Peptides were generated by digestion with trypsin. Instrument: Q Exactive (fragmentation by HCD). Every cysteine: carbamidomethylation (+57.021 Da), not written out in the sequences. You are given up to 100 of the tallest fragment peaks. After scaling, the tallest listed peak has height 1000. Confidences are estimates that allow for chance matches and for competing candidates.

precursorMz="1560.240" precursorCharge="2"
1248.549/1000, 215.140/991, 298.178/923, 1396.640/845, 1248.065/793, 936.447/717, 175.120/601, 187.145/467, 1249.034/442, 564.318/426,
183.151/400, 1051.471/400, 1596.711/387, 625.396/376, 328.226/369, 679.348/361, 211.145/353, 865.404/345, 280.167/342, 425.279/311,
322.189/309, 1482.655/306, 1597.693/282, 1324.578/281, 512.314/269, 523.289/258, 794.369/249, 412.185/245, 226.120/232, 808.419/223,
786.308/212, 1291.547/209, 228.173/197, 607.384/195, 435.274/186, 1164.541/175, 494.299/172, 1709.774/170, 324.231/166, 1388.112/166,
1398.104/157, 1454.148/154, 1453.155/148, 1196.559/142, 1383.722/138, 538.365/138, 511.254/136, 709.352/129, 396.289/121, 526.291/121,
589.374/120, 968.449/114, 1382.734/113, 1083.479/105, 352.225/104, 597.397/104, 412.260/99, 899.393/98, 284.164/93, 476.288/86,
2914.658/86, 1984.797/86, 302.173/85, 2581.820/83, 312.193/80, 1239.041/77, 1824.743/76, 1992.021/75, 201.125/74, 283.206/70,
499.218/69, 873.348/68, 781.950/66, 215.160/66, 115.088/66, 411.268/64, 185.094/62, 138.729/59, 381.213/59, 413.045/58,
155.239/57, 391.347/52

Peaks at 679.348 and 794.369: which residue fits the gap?
A gap of 115.021 fits aspartate (D), residue mass 115.027.

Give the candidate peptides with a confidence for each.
{"TLLPLSPQGEVCDINGTCLDAADDELFR": 0.99}

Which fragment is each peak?
y1	175.120
int LP-CO	183.151
int SP	185.094
a2	187.145
int LS	201.125
int LP	211.145
b2	215.140
int PQ	226.120
int PLS-H2O	280.167
int PLS	298.178
y2	322.189
int LLP	324.231
b3	328.226
int PQGE	412.185
b4	425.279
y3	435.274
int PQGEV	511.254
int PLSPQ	523.289
b5	538.365
y4	564.318
a6	597.397
b6-H2O	607.384
b6	625.396
y5	679.348
y6	794.369
y7	865.404
y8	936.447
y9	1051.471
y10	1164.541
y22-H2O++	1239.041
y22++	1248.065
y23++	1291.547
y11	1324.578
y25-NH3++	1388.112
y25++	1396.640
y26++	1453.155
y13	1482.655
y14	1596.711
y15	1709.774

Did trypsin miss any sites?
Missed cleavages: none.

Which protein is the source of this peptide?
F-ATPase gamma subunit (Mp_5g19870, A0AAF6BK76), residues 249 to 276; the same sequence is also encoded elsewhere (other genes: 1).